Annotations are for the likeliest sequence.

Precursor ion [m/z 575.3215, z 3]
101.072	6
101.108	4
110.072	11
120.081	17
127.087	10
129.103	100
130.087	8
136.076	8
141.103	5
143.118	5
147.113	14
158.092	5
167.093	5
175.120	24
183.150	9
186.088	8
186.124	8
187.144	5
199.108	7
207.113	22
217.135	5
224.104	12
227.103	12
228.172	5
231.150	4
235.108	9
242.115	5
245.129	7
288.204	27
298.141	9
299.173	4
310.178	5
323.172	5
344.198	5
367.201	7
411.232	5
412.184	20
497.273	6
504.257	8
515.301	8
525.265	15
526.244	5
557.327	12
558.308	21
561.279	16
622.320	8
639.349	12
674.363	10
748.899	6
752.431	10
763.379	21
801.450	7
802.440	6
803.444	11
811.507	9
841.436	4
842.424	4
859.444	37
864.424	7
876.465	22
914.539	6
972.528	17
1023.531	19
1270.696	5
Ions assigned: y1 +K 147.113, y2 +Y 310.178, y3 +G 367.201, y4 +H 504.257, y5 +G 561.279, y6 +I 674.363, y8 +GQ 859.444, y9 +L 972.528, y12 +ANI 1270.696, y14++ +PE 748.899, b2 +KV 228.172, b6 639.349, b7 +I 752.431, y1-H2O 129.103, y1-NH3 130.087, y8-NH3 842.424, b6-NH3 622.320, a1 101.108, int. PEA 298.141, int. ANI 299.173, int. PEAN 412.184, int. PEANI 525.265, Imm-Q 101.072, Imm-H 110.072, Imm-Y 136.076
Candidates:
#1 KVPEANILGQIGHGYK 0.99
Mods: none; Elemental formula: C78H126N22O22; Theoretical neutral mass: 1722.9417 Da; Intensity explained: 47%; Protein: Short/branched chain specific acyl-CoA dehydrogenase, mitochondrial (ACADSB, P45954); Position in protein: 269-284; Precursor neutral mass: 1722.943 Da; Residues whose order the peaks leave open: K1-V2, P3-E4, A5-N6, G9-Q10

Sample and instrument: This sample is of Homo sapiens origin. Recorded for this sample: material: liver tissue; method: LC-MS/MS, Q Exactive HF. The fragmentation method was HCD.